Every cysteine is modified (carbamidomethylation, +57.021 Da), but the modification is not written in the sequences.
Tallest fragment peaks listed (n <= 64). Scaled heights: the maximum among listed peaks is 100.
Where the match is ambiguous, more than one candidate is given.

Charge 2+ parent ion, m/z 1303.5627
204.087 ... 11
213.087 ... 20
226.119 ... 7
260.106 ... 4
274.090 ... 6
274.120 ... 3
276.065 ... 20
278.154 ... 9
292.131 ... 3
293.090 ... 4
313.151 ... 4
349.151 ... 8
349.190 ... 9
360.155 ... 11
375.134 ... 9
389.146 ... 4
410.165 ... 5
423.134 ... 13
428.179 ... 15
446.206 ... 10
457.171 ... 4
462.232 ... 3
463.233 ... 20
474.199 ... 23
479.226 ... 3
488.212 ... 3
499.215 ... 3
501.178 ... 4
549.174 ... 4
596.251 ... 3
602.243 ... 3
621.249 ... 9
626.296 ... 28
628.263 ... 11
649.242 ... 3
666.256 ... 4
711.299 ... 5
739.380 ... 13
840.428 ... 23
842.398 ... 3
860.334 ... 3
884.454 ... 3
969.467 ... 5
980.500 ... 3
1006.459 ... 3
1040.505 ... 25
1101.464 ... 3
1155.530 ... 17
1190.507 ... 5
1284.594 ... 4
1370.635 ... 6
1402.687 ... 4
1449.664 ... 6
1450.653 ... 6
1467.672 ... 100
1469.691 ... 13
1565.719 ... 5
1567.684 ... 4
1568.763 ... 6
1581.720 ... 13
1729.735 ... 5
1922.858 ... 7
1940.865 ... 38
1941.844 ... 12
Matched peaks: {"278.154": "y2 +MK", "349.190": "y3 +A", "463.233": "y4 +N", "626.296": "y5 +Y", "739.380": "y6 +L", "840.428": "y7 +T", "969.467": "y8 +E", "1040.505": "y9 +A", "1155.530": "y10 +D", "1370.635": "y12 +SQ", "1467.672": "y13 +P", "1581.720": "y14 +N", "1940.865": "y17 +PDF", "666.256": "b6", "446.206": "y4-NH3", "1449.664": "y13-H2O", "1450.653": "y13-NH3", "1922.858": "y17-H2O", "226.119": "b3-H2O", "501.178": "b5-H2O", "213.087": "internal PD", "260.106": "internal VC", "276.065": "internal CD", "313.151": "internal PSQ", "349.151": "internal YNA", "360.155": "internal DFP", "375.134": "internal VCD", "423.134": "internal CDF", "428.179": "internal PSQD", "462.232": "internal LYNA", "474.199": "internal PDFN", "499.215": "internal PSQDA"}
Putative peptide: GSVCDFPDFNPSQDAETLYNAMK (0.99)
Modified residues: only the fixed ones
Formula: C112H164N28O40S2
Theoretical neutral mass: 2605.1101 Da
Mass error: +0.3 ppm
Share of listed intensity explained: 75%
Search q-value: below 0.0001
Order taken from the database: G1-F6, P7-F9, S12-Q13, M22-K23

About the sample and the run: The analysed material came from Ovis aries. Experimental condition: material: primary lymphatic muscle cells (cultured); medium: DMEM high glucose with 10% fetal bovine serum; pooling: cells pooled from three sheep by leg of origin. Proteolysis was carried out with trypsin. For these measurements the instrument was Q Exactive.